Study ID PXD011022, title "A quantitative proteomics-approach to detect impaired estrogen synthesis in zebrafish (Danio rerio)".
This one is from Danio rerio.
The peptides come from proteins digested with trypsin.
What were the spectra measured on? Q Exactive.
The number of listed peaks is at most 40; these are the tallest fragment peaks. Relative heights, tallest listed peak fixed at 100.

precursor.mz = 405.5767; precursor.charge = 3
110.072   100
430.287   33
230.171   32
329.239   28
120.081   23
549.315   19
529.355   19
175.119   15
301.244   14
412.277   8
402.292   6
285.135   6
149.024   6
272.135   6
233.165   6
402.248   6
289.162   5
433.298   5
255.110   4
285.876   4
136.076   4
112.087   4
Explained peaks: y1 (175.119) | y2 (289.162) | y3 (402.248) | y4 (549.315) | b1 (329.239) | b2 (430.287) | b3 (529.355) | y2-NH3 (272.135) | b2-H2O (412.277) | a1 (301.244) | a2 (402.292) | int(HF) (285.135) | H immonium (110.072) | R-NH3 immonium (112.087) | F immonium (120.081) | tag ion (230.171)
Suggested sequence: [TMT6plex]-VTVHFLNR
Conf.: confident, 99%
PTMs: a TMT 6/10/11-plex tag on the N-terminus
Elemental formula: C53[13C]4H92N15[15N]O13
Calculated mass: 1213.7134 Da
Mass error: -4.2 ppm
Share of listed intensity explained: 92%
Backbone bonds with an ion: 7 of 7
Source protein: Adrenodoxin, mitochondrial (fdx1, E7F7J1)
Location: 53-60
Taxon: Danio rerio
Observed mass: 1213.708 Da
Residues whose order the peaks leave open: none